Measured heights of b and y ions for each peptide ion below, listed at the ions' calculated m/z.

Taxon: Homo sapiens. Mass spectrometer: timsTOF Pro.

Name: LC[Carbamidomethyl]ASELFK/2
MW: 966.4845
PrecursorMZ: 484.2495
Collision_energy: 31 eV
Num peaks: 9
274.122 594 b2
294.181 837 y2
345.159 655 b3
407.265 621 y3
536.308 601 y4
561.234 830 b5
623.340 851 y5
694.377 688 y6
854.408 999 y7

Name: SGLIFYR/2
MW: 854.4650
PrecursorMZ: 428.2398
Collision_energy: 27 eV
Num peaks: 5
338.182 422 y2
485.251 999 y3
598.335 793 y4
711.419 504 y5
768.440 495 y6

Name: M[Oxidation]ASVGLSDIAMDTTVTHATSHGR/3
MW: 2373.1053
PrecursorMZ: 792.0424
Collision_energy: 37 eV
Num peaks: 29
306.112 259 b3
456.231 467 y4
462.202 568 b5
483.249 654 y9^2
557.279 619 y5
575.286 578 b6
584.297 411 y11^2
628.316 659 y6
641.810 923 y12^2
742.849 700 y14^2
765.375 218 y7
777.345 340 b8
799.391 538 y15^2
856.905 558 y16^2
866.423 309 y8
890.429 639 b9
900.421 522 y17^2
909.424 609 b18^2
956.963 502 y18^2
961.466 390 b10
965.491 522 y9
985.473 999 y19^2
1003.464 264 b20^2
1035.008 786 y20^2
1066.539 208 y10
1078.524 117 y21^2
1167.587 365 y11
1413.654 228 y13
1597.775 193 y15

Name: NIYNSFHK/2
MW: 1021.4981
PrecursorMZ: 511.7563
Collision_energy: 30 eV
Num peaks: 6
284.172 271 y2
391.198 999 b3
518.272 148 y4
592.273 554 b5
632.315 393 y5
795.378 290 y6

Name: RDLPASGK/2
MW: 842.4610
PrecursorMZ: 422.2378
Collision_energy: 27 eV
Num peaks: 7
291.166 890 y3
362.203 659 y4
385.219 905 b3
459.256 543 y5
553.309 731 b5
687.367 999 y7
697.363 261 b7

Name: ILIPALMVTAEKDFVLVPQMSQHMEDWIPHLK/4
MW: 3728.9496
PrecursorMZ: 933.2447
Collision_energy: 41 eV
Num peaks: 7
227.175 751 b2
397.256 824 y3
494.309 853 y4
508.349 343 b5
938.945 576 y15^2
1168.582 999 y9
1305.641 299 y10

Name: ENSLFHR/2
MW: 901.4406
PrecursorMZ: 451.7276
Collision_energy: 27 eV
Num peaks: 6
312.178 642 y2
459.246 999 y3
572.330 741 y4
659.362 648 y5
728.336 542 b6
773.405 609 y6